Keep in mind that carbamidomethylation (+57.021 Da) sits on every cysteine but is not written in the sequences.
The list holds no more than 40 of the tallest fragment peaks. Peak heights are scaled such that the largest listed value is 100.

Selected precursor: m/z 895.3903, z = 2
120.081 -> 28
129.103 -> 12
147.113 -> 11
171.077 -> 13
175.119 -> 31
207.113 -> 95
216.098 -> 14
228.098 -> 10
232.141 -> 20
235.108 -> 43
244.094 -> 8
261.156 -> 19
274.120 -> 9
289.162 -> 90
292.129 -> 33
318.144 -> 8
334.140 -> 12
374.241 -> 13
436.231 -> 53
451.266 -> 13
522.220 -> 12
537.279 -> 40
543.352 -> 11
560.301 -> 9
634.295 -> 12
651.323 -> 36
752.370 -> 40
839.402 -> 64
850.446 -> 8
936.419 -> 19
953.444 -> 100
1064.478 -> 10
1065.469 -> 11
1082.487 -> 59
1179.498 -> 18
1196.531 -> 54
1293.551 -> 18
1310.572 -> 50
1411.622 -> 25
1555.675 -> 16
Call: SFGSTNNENSTNTFGGR
Confidence: secure
Not ruled out: none in contention
Mods: none
Error: -0.2 ppm
Matched intensity: 87%
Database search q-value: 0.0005
Source protein: SFRICE_003939 (SFRICE_003939, A0A2H1VE35)
Protein's organism: Spodoptera frugiperda
Marked peaks:
120.081 → imm(F)
175.119 → y1
207.113 → a2
216.098 → internal-TN
232.141 → y2
235.108 → b2
244.094 → internal-NE
274.120 → b3-H2O
289.162 → y3
292.129 → b3
436.231 → y4
537.279 → y5
634.295 → y6-NH3
651.323 → y6
752.370 → y7
839.402 → y8
936.419 → y9-NH3
953.444 → y9
1064.478 → y10-H2O
1065.469 → y10-NH3
1082.487 → y10
1179.498 → y11-NH3
1196.531 → y11
1293.551 → y12-NH3
1310.572 → y12
1411.622 → y13
1555.675 → y15

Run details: Organisms in this study: Spodoptera frugiperda and Trichoplusia ni. Recorded for this sample: strain: Sf21; material: cells; extract: tryptic peptides, high pH reversed-phase prefractionated; method: MaxQuant Andromeda peak list, HCD FTMS. Proteolysis was carried out with trypsin. Fragment peaks have been charge-reduced to 1+ wherever their charge could be determined.